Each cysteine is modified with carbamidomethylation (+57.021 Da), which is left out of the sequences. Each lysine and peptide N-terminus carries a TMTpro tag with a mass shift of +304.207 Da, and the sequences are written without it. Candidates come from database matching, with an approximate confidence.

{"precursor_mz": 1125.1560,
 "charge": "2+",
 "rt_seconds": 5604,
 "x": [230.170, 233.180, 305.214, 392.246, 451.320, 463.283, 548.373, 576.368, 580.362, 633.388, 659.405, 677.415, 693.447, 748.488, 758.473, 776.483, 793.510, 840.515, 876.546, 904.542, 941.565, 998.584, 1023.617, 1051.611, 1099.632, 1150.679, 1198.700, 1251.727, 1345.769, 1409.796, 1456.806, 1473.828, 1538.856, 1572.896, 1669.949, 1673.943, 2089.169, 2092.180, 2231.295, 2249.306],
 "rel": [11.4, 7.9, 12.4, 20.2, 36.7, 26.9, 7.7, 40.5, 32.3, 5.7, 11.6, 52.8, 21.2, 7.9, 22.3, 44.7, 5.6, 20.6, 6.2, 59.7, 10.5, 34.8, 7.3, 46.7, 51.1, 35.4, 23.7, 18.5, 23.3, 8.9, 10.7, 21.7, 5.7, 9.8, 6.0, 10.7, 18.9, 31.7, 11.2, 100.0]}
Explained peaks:
451.320,y1
580.362,y2
693.447,y3
840.515,y4
941.565,y5
998.584,y6
1099.632,y7
1198.700,y8
1345.769,y9
1473.828,y10
1572.896,y11
1673.943,y12
392.246,b1
463.283,b2
576.368,b3
677.415,b4
776.483,b5
904.542,b6
1051.611,b7
1150.679,b8
1251.727,b9
1409.796,b11
1669.949,b13
1456.806,y10-NH3
659.405,b4-H2O
758.473,b5-H2O
1538.856,b12-H2O
548.373,a3
748.488,a5
876.546,a6
1023.617,a7
2249.306,prec
305.214,intact tag
ID: SALTVQFVTGTFIEK - almost certain, 99%
Modified residues: only the fixed ones
Precursor mass error: +0.5 ppm
Intensity explained: 90%
Bonds covered: 14 of 14
Precursor neutral mass: 2248.297 Da

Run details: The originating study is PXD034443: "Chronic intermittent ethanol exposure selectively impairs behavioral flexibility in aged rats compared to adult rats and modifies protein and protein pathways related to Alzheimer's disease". The sample comes from Rattus norvegicus. Recorded for this sample: material: hippocampus; time: aged (70 weeks old at start); tmt mix: ethanol gavage and water gavage rats; fraction: 5. Digestion: trypsin. Data were collected on Q Exactive HF.